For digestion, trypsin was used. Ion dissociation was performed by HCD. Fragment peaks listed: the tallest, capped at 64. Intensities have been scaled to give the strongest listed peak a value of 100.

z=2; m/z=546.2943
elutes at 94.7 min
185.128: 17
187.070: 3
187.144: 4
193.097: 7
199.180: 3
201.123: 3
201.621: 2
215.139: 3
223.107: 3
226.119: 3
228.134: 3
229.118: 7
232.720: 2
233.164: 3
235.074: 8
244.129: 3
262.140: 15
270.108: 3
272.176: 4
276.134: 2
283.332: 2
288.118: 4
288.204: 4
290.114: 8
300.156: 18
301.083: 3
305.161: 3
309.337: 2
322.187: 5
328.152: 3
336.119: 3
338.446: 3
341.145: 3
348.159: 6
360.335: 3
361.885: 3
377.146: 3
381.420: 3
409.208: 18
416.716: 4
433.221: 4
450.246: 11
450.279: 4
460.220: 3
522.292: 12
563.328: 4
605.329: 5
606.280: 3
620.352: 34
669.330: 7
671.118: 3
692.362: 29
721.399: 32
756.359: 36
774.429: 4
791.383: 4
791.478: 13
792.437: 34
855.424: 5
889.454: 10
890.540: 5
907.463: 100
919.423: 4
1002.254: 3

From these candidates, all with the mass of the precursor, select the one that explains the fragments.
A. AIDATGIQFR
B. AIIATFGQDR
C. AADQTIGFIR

Option A, AIDATGIQFR.

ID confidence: almost certain
Annotated peaks:
322.187  y2
450.246  y3
563.328  y4
620.352  y5
721.399  y6
792.437  y7
907.463  y8
185.128  b2
300.156  b3
305.161  y2-NH3
433.221  y3-NH3
774.429  y7-H2O
889.454  y8-H2O
187.070  internal DA
201.123  internal ID-CO
229.118  internal ID
270.108  internal DAT-H2O
276.134  internal QF
288.118  internal DAT
Likely also present: DGYSM[+15.9949]IFDK, 2+, precursor 546.24. Ions: y2 262.140, b3 336.119, y3 409.208, y4 522.292, y5 669.330, y6 756.359, y7 919.423